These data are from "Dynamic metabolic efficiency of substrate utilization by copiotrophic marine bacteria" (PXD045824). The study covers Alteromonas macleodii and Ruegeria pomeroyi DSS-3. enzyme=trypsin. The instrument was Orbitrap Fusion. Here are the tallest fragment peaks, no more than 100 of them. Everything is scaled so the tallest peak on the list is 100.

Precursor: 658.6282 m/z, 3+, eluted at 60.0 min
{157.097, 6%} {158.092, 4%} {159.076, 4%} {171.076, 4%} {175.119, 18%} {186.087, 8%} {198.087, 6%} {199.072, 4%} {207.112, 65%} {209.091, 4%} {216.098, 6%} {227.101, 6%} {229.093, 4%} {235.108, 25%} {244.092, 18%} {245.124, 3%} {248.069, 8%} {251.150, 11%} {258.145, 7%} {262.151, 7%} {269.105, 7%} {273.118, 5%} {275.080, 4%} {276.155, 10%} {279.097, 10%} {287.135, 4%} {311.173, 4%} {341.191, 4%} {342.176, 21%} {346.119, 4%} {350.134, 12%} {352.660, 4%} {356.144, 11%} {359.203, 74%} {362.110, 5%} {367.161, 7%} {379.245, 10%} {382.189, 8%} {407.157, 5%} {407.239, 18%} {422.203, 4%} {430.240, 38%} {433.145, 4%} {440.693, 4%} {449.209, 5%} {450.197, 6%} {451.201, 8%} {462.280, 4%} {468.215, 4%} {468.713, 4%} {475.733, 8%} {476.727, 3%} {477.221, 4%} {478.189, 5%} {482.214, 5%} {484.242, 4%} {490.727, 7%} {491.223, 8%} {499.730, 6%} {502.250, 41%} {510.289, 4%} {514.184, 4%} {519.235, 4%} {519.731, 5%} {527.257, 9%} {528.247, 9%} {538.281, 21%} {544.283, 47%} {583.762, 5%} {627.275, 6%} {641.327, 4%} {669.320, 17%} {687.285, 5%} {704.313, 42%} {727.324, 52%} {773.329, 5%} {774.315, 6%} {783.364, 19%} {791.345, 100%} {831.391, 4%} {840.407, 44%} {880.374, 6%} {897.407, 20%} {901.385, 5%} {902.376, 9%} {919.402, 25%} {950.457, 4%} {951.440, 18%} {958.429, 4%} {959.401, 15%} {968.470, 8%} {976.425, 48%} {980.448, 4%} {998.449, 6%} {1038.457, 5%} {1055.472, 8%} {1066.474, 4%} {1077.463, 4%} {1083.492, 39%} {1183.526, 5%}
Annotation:
y1 175.119
y2 262.151
y3 359.203
y4 430.240
y5 544.283
y6 704.313
y6++ 352.660
y7 791.345
y8 919.402
y9 976.425
y10 1077.463
b2 157.097
b4 407.239
b5 538.281
b6 669.320
b7 783.364
b8 897.407
b8++ 449.209
b9 998.449
b9++ 499.730
b10 1055.472
b11 1183.526
y1-NH3 158.092
y2-NH3 245.124
y3-H2O 341.191
y3-NH3 342.176
y4-NH3++ 207.112
y5-NH3 527.257
y6-NH3 687.285
y7-H2O 773.329
y7-NH3 774.315
y8-H2O 901.385
y8-NH3 902.376
y8-H2O++ 451.201
y9-NH3 959.401
b8-NH3 880.374
b8-NH3++ 440.693
b9-H2O 980.448
b9-H2O++ 490.727
b10-NH3 1038.457
b10-H2O++ 519.235
b10-NH3++ 519.731
b11-NH3++ 583.762
b12-NH3++ 627.275
a4 379.245
a5 510.289
a6 641.327
internal-TG 159.076
internal-GQ 186.087
internal-NT-H2O 198.087
internal-NT 216.098
internal-NN 229.093
internal-SC[Carbamidomethyl] 248.069
internal-LH 251.150
internal-HM 269.105
internal-NTG 273.118
internal-C[Carbamidomethyl]N 275.080
internal-TGQ 287.135
internal-C[Carbamidomethyl]NA 346.119
internal-SC[Carbamidomethyl]N 362.110
internal-LHM 382.189
Assignment: GVLHMMNNTGQSC[Carbamidomethyl]NAPSR, 99%
PTMs: carbamidomethylation on C13
Chemical formula: C77H128N28O27S3
Precursor error: -1.9 ppm
Explained intensity: 66%
Bond coverage: 15 of 17
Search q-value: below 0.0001
Protein's organism: Ruegeria pomeroyi
Neutral mass: 1972.863 Da
Order not fixed by the main ion series: G1-V2, L3-H4